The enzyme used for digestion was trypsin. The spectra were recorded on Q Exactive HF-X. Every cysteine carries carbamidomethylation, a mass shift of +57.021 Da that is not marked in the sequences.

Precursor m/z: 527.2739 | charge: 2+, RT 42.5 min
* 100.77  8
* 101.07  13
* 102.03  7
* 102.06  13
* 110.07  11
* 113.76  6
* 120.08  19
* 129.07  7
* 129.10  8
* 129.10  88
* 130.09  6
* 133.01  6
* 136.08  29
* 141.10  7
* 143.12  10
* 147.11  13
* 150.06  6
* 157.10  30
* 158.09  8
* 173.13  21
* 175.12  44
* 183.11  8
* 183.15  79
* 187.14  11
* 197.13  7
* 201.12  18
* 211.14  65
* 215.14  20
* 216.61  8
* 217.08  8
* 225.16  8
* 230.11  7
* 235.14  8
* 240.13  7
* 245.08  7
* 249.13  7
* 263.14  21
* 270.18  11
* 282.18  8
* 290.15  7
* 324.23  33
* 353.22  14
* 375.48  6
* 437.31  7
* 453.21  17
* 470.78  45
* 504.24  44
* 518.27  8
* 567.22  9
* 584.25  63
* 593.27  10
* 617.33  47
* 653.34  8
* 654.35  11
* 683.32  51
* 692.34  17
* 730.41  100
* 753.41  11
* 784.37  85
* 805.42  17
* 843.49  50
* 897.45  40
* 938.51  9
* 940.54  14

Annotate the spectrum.
ion	m/z
y1 +R	175.12
y2 +D	290.15
y3 +Y	453.21
y4 +M	584.25
y5 +V	683.32
y6 +T	784.37
y7 +L	897.45
b2 +GV	157.10
b3 +L	270.18
y1-17	158.09
y4-17	567.22
b4-18	353.22
a2	129.10
precursor-18^2	518.27
immonium Y	136.08

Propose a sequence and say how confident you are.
{"GVLTVMYDR": 0.99}
Probable second peptide in the scan: IPILIGGGGEK (2+, m/z 527.32): y1 147.11, b2 211.14, b3 324.23, b4 437.31, y6 504.24, y7 617.33, y8 730.41, y9 843.49